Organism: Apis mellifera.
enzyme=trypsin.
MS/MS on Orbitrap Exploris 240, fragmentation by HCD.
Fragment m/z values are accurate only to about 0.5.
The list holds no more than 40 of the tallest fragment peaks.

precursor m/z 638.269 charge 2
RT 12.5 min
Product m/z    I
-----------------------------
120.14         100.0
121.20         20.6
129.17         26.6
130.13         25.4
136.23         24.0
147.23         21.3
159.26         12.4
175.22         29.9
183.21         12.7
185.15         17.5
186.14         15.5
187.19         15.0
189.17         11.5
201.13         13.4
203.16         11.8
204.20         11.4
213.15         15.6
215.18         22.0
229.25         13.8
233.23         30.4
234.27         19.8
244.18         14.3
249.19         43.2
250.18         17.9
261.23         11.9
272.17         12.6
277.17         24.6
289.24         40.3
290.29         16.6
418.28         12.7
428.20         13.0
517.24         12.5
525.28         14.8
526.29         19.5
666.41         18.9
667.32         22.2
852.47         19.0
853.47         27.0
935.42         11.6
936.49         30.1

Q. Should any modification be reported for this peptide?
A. Yes, the peptide carries oxidation on M3.

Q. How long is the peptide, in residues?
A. Residues: 10.

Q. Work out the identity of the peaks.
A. 175.22 = y1; 249.19 = a2; 272.17 = y2-NH3; 277.17 = b2; 289.24 = y2; 418.28 = y3; 666.41 = y5; 852.47 = y7

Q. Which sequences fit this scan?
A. FEM[Oxidation]GETFENR
Confidence in the match: very high, 99%

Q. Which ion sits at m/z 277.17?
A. The ion at m/z 277.17 is b2, corresponding to the first 2 residues (FE), charge 1+.

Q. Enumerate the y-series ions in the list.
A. y1, y2, y3, y5 and y7.